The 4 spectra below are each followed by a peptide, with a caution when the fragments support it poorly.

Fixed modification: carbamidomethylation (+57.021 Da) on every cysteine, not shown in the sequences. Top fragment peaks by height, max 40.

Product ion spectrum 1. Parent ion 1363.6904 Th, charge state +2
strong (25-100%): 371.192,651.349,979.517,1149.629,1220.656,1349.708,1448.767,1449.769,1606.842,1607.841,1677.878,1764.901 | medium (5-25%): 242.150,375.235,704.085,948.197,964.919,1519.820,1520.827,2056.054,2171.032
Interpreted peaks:
y3 +SLR: 375.24
y5 +EF: 651.35
y8 +NTI: 979.52
y10 +AV: 1149.63
y11 +A: 1220.66
y12 +E: 1349.71
y13 +V: 1448.77
y14 +A: 1519.82
y15 +S: 1606.84
y16 +A: 1677.88
y17 +S: 1764.90
y20 +SGF: 2056.05
y21 +D: 2171.03
b2 +LQ: 242.15
b3 +E: 371.19
y13 13C: 1449.77
y14 13C: 1520.83
y15 13C: 1607.84
Putative peptide: LQELADSGFSASAVEAAVNTIEFSLR with an M+1 precursor
Probability correct: 0.99
Next best: nothing close
Mods: none
Calculated monoisotopic mass: 2724.3606 Da
Bonds covered: 15 of 25

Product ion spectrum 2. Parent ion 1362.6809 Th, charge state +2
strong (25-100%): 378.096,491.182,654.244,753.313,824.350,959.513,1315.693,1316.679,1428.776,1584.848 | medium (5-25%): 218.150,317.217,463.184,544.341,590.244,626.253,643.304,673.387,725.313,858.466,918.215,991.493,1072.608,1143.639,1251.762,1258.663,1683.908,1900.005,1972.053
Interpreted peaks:
y2 +AK: 218.15
y3 +V: 317.22
y5 +NI: 544.34
y6 +E: 673.39
y8 +NA: 858.47
y9 +T: 959.51
y10 +I: 1072.61
y11 +A: 1143.64
y12 +D: 1258.66
y13 +G: 1315.69
y14 +L: 1428.78
y16 +GV: 1584.85
y17 +V: 1683.91
y19 +SE: 1900.01
b3 +DDM[Oxidation]: 378.10
b4 +I: 491.18
b5 +Y: 654.24
b6 +V: 753.31
b7 +A: 824.35
b5-CH4SO: 590.24
a4: 463.18
a5: 626.25
a6: 725.31
Putative peptide: DDM[Oxidation]IYVASEVGVLGDAITNAENIVAK with an M+1 precursor
Probability correct: 0.99
Next best: nothing close
Mods: oxidation on M3
Calculated monoisotopic mass: 2722.3371 Da
Bonds covered: 18 of 25

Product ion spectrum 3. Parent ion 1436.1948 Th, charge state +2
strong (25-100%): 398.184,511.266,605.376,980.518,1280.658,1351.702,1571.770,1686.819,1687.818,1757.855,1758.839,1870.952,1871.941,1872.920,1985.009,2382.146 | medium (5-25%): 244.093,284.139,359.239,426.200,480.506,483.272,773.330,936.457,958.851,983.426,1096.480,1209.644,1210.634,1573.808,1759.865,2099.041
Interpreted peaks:
y3 +ALR: 359.24
y5 +VF: 605.38
y8 +PYD: 980.52
y10 +TQ: 1209.64
y11 +A: 1280.66
y12 +A: 1351.70
y14 +GY: 1571.77
y15 +D: 1686.82
y16 +A: 1757.86
y17 +I: 1870.95
y19 +N[Deamidated]I: 2099.04
y21 +PW: 2382.15
b3 +GGE: 244.09
b7: 773.33
b5-CH4SO: 426.20
b9-H2O: 983.43
int. PW: 284.14
y15 13C: 1687.82
y17 13C: 1871.94
Putative peptide: GGEVM[Oxidation]PWN[Deamidated]IIADGYAATQPYDVFALR
Probability correct: 0.65
Next best: GGEVM[Oxidation]PWNIIADGYAATQPYDVFALR with an M+1 precursor (0.25)

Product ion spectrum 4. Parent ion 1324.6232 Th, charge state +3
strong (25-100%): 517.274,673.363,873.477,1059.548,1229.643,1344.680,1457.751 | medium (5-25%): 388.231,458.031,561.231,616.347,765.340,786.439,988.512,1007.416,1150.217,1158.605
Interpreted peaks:
y4: 388.23
y5 +E: 517.27
y6 +V: 616.35
y7 +G: 673.36
y8 +L: 786.44
y9 +S: 873.48
y10 +D: 988.51
y11 +A: 1059.55
y12 +V: 1158.61
y13 +A: 1229.64
y14 +D: 1344.68
y15 +L: 1457.75
b6: 765.34
Putative peptide: FYDPEIQGDTPEAVEYVGM[Oxidation]ENLLDAVADSLGVEGGVR with an M+1 precursor
Probability correct: 0.70
Next best: FYDPEIQGDTPEAVEYVGM[Oxidation]EN[Deamidated]LLDAVADSLGVEGGVR (0.10)

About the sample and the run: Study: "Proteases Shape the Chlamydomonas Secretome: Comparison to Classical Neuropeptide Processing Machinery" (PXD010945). Organism: Chlamydomonas reinhardtii. Peptides were produced with trypsin as the protease. Instrument of acquisition: Orbitrap Fusion.